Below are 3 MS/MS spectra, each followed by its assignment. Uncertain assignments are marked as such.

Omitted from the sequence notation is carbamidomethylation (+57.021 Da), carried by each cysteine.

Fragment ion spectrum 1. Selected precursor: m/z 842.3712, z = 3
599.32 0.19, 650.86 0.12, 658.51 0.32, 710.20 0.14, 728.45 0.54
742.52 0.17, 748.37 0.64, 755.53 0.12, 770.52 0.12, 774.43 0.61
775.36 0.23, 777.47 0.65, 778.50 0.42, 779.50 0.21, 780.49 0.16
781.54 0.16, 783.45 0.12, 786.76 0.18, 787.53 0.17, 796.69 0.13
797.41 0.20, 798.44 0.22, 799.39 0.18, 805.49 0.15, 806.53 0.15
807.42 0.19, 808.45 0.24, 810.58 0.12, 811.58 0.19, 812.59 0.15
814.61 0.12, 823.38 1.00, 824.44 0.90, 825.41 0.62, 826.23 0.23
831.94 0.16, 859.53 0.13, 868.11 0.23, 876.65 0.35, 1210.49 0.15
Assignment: no reliable match

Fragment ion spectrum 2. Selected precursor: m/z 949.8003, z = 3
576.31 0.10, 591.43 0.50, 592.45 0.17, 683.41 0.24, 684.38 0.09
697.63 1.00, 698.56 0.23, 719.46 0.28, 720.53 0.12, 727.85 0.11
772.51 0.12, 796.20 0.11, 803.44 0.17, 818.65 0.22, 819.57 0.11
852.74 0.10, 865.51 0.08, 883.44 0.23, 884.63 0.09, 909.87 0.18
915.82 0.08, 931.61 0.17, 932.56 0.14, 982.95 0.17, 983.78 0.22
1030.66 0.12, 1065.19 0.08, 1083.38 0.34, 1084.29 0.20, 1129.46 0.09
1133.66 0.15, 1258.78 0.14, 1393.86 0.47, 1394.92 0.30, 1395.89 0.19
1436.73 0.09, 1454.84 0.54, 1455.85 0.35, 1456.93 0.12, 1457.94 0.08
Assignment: AYYN[+0.9840]GISLFNNPVPYWEVQPATFR (confidence 0.85)
Modifications: deamidation on N4; Elemental formula: C136H187N31O37; Calculated monoisotopic mass: 2846.3704 Da; Protein: Biglycan (BGN, P21810); Residues: 330-353
Peaks accounted for: 697.63 y11^2+, 1454.84 b13, 591.43 y5, 1393.86 y11, 1455.85 b13 iso1, 1083.38 y18^2+, 1394.92 y11 iso1, 719.46 y6, 683.41 b6, 883.44 b8, 818.65 y7, 909.87 y15^2+, 982.95 y16^2+, 592.45 y5 iso1, 1133.66 y9, 1258.78 b11, 1030.66 b9 or y17-H2O^2+, 720.53 y6 iso1, 727.85 b13^2+, 819.57 y7 iso1, 852.74 y14^2+, 684.38 b6 iso1, 1129.46 b19^2+, 884.63 b8 iso1, 865.51 b8-H2O, 1065.19 b18^2+

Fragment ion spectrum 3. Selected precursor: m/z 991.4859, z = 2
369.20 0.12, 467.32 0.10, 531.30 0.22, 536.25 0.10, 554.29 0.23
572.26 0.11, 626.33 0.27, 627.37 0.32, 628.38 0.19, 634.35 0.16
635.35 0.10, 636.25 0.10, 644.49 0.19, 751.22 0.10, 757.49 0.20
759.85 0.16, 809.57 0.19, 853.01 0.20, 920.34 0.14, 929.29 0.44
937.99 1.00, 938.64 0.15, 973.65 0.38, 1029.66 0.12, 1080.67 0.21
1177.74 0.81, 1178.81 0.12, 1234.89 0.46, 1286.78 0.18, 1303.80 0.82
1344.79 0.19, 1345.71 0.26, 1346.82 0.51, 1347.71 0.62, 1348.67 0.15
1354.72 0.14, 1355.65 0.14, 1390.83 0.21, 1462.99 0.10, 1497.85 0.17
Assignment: unknown

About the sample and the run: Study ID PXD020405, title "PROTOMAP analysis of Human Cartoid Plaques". Sample: Homo sapiens. Conditions of this sample: material: carotid atherosclerotic plaque tissue; clinical group: carotid atherosclerosis; method: SDS-PAGE in-gel tryptic digest, label-free LC-MS/MS; fraction: gel band 3. The proteins had been digested by trypsin. Fragmentation was done with CID. Fragment masses are of low resolution, good to about 0.5 m/z.